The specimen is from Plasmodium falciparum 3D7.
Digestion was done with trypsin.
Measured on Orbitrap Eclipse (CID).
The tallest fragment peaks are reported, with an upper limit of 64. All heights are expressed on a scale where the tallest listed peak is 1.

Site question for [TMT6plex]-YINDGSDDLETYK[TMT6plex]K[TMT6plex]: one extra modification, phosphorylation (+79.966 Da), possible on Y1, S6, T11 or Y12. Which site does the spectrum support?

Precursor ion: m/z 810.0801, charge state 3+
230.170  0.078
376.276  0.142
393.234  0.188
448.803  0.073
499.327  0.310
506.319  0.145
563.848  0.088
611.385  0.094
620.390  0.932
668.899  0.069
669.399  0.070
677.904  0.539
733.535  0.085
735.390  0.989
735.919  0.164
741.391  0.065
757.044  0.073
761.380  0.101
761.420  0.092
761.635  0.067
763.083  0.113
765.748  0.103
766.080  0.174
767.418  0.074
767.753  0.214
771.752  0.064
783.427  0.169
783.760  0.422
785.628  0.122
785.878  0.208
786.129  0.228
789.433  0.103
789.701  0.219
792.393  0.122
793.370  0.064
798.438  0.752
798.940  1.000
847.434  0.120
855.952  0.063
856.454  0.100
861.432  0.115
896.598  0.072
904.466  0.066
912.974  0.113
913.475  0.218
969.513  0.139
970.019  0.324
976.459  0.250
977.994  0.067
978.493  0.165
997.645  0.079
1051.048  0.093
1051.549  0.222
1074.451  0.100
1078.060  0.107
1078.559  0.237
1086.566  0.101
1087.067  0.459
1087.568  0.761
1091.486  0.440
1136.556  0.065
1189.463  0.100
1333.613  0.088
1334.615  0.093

Assigned site S6: [TMT6plex]-YINDGS[Phospho]DDLETYK[TMT6plex]K[TMT6plex]. Placement on S6 fits b1 at 393.234, b2 at 506.319 and b4 at 735.390; placement on Y1 does not. For y4(2+) at 499.327, y6(2+) at 620.390 and y7(2+) at 677.904, S6 gives a match and placement on T11 gives none. Supporting ion data: y4(2+) at 499.327, y6(2+) at 620.390 and y7(2+) at 677.904. Fit: S6, not Y12.

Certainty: 99%
Identified fragments:
y10-H3PO4(2+) iso1 798.94
b4 735.39
y6(2+) 620.39
y10-H3PO4(2+) 798.44
y7(2+) 677.90
b8-H3PO4 1091.49
y4(2+) 499.33
b7-H3PO4 976.46
y12-H3PO4(2+) iso1 913.48
b1 393.23
b2 506.32
y1 376.28
y13-H3PO4(2+) 969.51
y10(2+) 847.43
b6-H3PO4 861.43
y12-H3PO4(2+) 912.97
y11-H3PO4(2+) iso1 856.45
b8 1189.46
y6-H2O(2+) 611.39
b10-H3PO4 iso1 1334.62
b10-H3PO4 1333.61
y5(2+) 563.85
y2 733.54
y4 997.65
tag ion 230.17
y3(2+) 448.80
y3 896.60
y7-H2O(2+) iso1 669.40
y7-H2O(2+) 668.90
b13-H3PO4(2+) 977.99
y11-H3PO4(2+) 855.95